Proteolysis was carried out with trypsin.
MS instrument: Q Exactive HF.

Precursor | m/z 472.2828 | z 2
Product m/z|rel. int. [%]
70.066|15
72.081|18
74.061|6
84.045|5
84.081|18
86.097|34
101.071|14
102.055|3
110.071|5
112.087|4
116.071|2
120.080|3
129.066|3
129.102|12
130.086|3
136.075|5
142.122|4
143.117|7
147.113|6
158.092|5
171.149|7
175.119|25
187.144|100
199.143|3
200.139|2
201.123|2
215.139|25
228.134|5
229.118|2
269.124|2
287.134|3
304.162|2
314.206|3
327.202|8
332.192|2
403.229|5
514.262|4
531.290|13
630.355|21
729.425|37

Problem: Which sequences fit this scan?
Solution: TIVVQVER (confidence 0.99)

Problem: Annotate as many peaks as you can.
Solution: 72.08 (immonium V) | 74.06 (a1) | 84.05 (immonium E-H2O) | 86.10 (immonium L/I) | 101.07 (immonium Q) | 102.06 (immonium E) | 112.09 (immonium R-NH3) | 158.09 (y1-NH3) | 171.15 (internal VV-CO) | 175.12 (y1) | 187.14 (a2) | 199.14 (internal VV) | 200.14 (internal VQ-CO) | 201.12 (internal VE-CO) | 215.14 (b2) | 228.13 (internal VQ) | 229.12 (internal VE) | 287.13 (y2-NH3) | 304.16 (y2) | 314.21 (b3) | 327.20 (internal VVQ) | 403.23 (y3) | 514.26 (y4-NH3) | 531.29 (y4) | 630.36 (y5) | 729.43 (y6)

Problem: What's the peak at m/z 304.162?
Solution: Ion: y2. m/z: 304.162. Corresponds to the last 2 residues (ER), charge 1+.

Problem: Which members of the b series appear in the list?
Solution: b2 and b3.